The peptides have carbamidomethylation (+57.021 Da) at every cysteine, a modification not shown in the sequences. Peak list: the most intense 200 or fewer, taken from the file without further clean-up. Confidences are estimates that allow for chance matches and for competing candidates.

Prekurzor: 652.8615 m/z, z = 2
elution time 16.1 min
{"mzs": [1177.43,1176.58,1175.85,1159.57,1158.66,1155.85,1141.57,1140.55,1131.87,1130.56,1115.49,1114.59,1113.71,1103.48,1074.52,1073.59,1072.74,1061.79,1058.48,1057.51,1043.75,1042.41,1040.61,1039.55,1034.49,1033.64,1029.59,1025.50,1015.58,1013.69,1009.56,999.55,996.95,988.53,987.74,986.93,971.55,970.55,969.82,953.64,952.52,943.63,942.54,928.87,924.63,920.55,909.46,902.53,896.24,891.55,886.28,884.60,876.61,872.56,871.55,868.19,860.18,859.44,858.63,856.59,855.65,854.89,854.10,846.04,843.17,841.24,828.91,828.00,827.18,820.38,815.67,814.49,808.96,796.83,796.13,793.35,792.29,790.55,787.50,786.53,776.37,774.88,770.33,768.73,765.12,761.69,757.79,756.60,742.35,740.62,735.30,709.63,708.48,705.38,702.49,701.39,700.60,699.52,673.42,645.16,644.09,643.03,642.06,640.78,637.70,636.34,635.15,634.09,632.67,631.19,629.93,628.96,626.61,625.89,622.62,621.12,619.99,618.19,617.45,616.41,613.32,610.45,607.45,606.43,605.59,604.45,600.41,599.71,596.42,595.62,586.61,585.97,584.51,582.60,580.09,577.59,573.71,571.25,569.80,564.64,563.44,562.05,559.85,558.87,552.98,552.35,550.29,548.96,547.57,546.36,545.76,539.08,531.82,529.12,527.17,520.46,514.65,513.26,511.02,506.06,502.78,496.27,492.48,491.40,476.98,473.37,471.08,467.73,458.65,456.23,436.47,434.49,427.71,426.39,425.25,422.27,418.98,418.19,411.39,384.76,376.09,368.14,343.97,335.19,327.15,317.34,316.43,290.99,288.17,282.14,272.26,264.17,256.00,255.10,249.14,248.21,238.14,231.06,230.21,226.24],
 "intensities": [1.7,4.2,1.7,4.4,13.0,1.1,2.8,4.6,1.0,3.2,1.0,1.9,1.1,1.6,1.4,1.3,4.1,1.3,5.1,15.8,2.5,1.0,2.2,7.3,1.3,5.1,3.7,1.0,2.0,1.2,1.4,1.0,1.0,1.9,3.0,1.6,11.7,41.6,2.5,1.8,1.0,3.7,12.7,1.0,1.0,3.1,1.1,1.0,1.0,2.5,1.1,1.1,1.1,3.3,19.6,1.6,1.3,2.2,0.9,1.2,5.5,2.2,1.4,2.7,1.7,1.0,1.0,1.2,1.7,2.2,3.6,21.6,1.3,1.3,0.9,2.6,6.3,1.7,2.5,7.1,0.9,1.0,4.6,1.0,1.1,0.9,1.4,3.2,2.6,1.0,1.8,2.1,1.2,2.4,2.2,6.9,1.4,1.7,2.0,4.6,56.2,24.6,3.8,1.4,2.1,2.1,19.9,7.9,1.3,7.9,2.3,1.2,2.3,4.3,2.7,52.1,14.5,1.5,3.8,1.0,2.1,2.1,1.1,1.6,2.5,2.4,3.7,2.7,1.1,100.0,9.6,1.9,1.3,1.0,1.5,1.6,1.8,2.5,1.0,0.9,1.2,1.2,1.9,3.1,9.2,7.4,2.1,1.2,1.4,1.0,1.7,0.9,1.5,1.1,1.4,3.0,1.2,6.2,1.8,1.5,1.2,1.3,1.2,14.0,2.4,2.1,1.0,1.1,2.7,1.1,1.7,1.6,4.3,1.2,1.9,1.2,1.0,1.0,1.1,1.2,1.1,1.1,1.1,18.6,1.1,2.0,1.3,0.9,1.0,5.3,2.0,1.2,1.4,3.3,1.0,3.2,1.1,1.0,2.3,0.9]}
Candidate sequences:
#1 DRIQSTIGVSTK, 99%
Modifications: none
Molecular formula: C54H97N17O20
Bonds covered: 11 of 11
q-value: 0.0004
Organism: Acetobacterium wieringae
Measured neutral mass: 1303.708 Da
Ion assignments: 248.21 = y2; 335.19 = y3; 491.40 = y5; 604.45 = y6; 705.38 = y7; 920.55 = y9; 1033.64 = y10; 595.62 = y11^2; 272.26 = b2; 513.26 = b4; 600.41 = b5; 701.39 = b6; 814.49 = b7; 871.55 = b8; 970.55 = b9; 1057.51 = b10; 1158.66 = b11; 230.21 = y2-H2O; 473.37 = y5-H2O; 1015.58 = y10-H2O; 586.61 = y11-H2O^2; 255.10 = b2-NH3; 1039.55 = b10-H2O; 1140.55 = b11-H2O; 942.54 = a9; 1029.59 = a10; 644.09 = precursor-H2O^2; 492.48 = y5 iso1; 702.49 = b6 iso1; 815.67 = b7 iso1; 872.56 = b8 iso1; 971.55 = b9 iso1; 1034.49 = y10 iso1; 1058.48 = b10 iso1; 1159.57 = b11 iso1

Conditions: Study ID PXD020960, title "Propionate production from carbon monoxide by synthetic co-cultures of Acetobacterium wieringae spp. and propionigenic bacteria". The study covers Acetobacterium wieringae and Anaerotignum neopropionicum DSM 3847. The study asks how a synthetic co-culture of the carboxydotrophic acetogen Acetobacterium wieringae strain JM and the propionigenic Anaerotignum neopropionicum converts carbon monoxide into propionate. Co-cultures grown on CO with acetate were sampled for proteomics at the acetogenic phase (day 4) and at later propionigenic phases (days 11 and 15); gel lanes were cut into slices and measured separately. Sample details: strain: Acetobacterium wieringae strain JM + Anaerotignum neopropionicum DSM 3847; material: cell pellet; treatment: carbon monoxide with 20 mM acetate; medium: basal medium with 1 mM formate, 0.1 g/L yeast extract, 20 mM acetate, CO/N2/CO2 (50:30:20) headspace; time: day 4; extract: SDS lysate, in-gel trypsin digest; fraction: gel slice 2. The digest was prepared with trypsin. Fragmentation by CID; spectra measured on LTQ Orbitrap. Low-resolution MS/MS; allow 0.5 m/z on fragment masses.